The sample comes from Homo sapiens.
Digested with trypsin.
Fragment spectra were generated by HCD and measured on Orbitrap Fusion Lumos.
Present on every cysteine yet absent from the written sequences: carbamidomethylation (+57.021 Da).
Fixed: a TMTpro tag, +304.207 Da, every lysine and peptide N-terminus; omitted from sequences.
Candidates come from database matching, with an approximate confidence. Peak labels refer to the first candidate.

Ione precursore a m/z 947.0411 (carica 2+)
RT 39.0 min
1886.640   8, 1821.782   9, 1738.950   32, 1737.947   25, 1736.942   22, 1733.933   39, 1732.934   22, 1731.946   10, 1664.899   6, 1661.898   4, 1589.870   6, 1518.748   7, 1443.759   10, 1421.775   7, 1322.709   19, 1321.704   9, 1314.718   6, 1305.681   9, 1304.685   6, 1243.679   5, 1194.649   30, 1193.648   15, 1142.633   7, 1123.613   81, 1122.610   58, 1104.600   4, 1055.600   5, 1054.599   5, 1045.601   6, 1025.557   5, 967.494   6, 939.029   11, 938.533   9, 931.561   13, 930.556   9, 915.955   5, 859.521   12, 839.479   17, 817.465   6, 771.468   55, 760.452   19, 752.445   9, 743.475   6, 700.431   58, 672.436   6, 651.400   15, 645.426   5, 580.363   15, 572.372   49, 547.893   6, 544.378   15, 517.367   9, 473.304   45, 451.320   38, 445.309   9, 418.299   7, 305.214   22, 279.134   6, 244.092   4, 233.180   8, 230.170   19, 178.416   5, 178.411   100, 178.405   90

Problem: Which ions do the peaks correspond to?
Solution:
| m/z | ion |
|---|---|
| 305.214 | cleaved tag |
| 445.309 | a2 |
| 451.320 | y1 |
| 473.304 | b2 |
| 544.378 | a3 |
| 572.372 | b3 |
| 580.363 | y2 |
| 651.400 | y3 |
| 672.436 | a4 |
| 700.431 | b4 |
| 743.475 | a5 |
| 752.445 | y4 |
| 771.468 | b5 |
| 839.479 | y5 |
| 938.533 | precursor-NH3 2+ |
| 939.029 | precursor-NH3 2+ iso1 |
| 1025.557 | y6 |
| 1054.599 | b7 |
| 1055.600 | b7 iso1 |
| 1104.600 | y7-H2O |
| 1122.610 | y7 |
| 1123.613 | b8-H2O |
| 1193.648 | y8 |
| 1304.685 | y9-NH3 |
| 1305.681 | y9-NH3 iso1 |
| 1321.704 | y9 |

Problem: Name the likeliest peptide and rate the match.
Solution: PAVQAPWSTAEK (prob. 0.99)

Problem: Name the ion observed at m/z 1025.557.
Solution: The peak at m/z 1025.557 is y6: the last 6 residues (WSTAEK), charge 1+.